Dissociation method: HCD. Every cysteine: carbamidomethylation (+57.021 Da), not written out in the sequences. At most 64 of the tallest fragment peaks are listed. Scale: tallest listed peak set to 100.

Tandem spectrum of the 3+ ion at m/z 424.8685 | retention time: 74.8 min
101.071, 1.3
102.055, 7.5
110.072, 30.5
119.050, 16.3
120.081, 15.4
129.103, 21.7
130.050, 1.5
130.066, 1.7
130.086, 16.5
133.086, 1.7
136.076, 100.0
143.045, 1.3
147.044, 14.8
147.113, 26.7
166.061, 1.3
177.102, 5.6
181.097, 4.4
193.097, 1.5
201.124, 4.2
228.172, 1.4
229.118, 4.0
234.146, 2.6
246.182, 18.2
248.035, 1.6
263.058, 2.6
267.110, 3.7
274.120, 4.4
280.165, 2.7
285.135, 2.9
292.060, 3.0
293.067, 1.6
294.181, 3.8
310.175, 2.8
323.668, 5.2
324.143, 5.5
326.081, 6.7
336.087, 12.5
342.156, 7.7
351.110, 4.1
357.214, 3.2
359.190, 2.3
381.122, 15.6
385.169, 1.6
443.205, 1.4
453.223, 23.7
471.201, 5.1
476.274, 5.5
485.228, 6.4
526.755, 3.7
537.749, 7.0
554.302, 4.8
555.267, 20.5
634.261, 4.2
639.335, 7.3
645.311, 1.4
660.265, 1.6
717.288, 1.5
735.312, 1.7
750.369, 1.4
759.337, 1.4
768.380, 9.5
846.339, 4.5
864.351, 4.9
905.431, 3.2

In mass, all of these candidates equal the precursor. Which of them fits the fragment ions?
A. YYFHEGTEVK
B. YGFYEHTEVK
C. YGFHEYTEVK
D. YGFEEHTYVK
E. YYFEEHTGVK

The answer is C. Tally of matched b and y ions: 4 for A, 8 for B, 10 for C, 7 for D and 3 for E.

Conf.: 0.99
Peak identities: 136.08 immonium Y, 110.07 immonium H, 147.11 y1, 453.22 y7++, 129.10 y1-H2O, 555.27 y9++, 246.18 y2, 130.09 y1-NH3, 120.08 immonium F, 768.38 y6, 342.16 GFH internal, 102.06 immonium E, 639.34 y5, 476.27 y4, 471.20 GFHE internal, 634.26 b5, 201.12 EV-CO internal, 229.12 EV internal, 267.11 HE internal, 526.76 y8++, 905.43 y7, 357.21 y3-H2O, 285.14 FH internal, 193.10 a2, 750.37 y6-H2O, 228.17 y2-H2O